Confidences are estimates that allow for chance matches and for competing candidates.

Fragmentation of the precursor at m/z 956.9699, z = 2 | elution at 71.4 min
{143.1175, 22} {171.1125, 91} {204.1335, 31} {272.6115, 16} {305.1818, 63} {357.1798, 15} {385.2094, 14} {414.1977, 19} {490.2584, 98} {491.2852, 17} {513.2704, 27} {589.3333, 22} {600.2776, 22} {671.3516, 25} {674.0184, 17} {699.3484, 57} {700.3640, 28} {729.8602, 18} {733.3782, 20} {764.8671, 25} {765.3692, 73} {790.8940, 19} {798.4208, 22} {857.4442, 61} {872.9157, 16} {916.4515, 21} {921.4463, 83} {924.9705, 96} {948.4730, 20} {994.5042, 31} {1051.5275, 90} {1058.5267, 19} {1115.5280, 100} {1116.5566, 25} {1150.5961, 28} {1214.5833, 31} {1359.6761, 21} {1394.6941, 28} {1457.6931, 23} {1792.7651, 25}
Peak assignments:
  204.1335 y2
  305.1818 y3
  490.2584 y5
  589.3333 y6
  921.4463 y9
  1115.5280 y11
  1214.5833 y12
  1457.6931 y14
  764.8671 y15++
  171.1125 b2
  385.2094 b4
  513.2704 b6
  699.3484 b7
  798.4208 b8
  700.3640 y7-NH3
  857.4442 y9-CH4SO
  994.5042 y10-CH4SO
  1051.5275 y11-CH4SO
  1150.5961 y12-CH4SO
  1359.6761 b14-CH4SO
  143.1175 a2
  671.3516 a7
  924.9705 precursor-CH4SO++
  948.4730 precursor-NH3++
ID: AVVDAGWVGHGM(+15.99)QVGQTGK
Probability correct: 99%
Mods: oxidation on M12; Elemental formula: C82H129N25O26S; Monoisotopic mass: 1911.9261 Da; Matched intensity: 75%; Bond coverage: 11 of 18; Stretches of unproven order: A1-V2, V3-D4, G9-H10, G11-Q13, G15-Q16, G18-K19

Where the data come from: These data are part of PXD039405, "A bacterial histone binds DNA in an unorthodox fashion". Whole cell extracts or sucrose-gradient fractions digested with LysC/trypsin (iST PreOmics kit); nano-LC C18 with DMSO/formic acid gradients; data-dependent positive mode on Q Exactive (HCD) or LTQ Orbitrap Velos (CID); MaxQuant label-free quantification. Experimental condition: organism: Bdellovibrio bacteriovorus; material: cells; extract: whole cell extract; method: Q Exactive, HCD, 120 min gradient. The digesting enzyme was trypsin. Fragmentation type: HCD.